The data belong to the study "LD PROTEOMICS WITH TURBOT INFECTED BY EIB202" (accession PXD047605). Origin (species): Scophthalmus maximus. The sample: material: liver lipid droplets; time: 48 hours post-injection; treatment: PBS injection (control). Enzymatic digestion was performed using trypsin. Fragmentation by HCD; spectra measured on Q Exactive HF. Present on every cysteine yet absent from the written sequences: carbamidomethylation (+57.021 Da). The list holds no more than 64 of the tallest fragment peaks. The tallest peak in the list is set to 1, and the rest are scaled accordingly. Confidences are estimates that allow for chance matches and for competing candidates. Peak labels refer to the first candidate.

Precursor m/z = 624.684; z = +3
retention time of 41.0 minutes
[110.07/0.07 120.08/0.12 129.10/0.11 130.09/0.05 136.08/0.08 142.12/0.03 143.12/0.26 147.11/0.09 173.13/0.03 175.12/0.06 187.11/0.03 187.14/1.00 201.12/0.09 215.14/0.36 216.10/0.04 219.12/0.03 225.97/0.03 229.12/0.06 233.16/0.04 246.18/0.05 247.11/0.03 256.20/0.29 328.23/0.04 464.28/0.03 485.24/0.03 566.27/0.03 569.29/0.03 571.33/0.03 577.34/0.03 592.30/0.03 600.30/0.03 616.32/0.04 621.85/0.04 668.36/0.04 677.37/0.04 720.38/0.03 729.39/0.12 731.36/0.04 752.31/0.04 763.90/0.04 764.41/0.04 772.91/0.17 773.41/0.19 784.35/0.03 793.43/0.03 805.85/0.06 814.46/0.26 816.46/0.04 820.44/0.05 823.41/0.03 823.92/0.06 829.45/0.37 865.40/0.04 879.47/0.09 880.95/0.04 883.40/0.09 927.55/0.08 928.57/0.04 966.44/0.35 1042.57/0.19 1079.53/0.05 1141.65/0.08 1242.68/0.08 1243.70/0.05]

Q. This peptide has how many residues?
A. Length: 17 residues.

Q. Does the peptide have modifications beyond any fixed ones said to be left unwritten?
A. No, nothing to report.

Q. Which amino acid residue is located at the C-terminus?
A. That is lysine (K).

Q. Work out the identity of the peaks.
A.
147.11: y1
246.18: y2
814.46: y7
927.55: y8
464.28: y8²⁺
1042.57: y9
1141.65: y10
571.33: y10²⁺
1242.68: y11
621.85: y11²⁺
729.39: y13²⁺
772.91: y14²⁺
829.45: y15²⁺
215.14: b2
328.23: b3
129.10: y1-H2O
130.09: y1-NH3
677.37: y12-NH3²⁺
720.38: y13-H2O²⁺
763.90: y14-H2O²⁺
820.44: y15-H2O²⁺
187.14: a2
173.13: int. LS-CO
201.12: int. LS
216.10: int. SQ
229.12: int. DI
569.29: int. PDKVE
668.36: int. PDKVEV
773.41: y14²⁺+i

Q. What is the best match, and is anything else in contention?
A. TILSSQTVDIPDKVEVK (very high)

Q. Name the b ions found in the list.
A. b2 and b3.

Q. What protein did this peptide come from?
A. Large ribosomal subunit protein uL6 (A0EZU2), residues 3 to 19 (not unique: other genes encoding it, 1).

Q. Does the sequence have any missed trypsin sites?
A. 1; cleavage was missed after K13.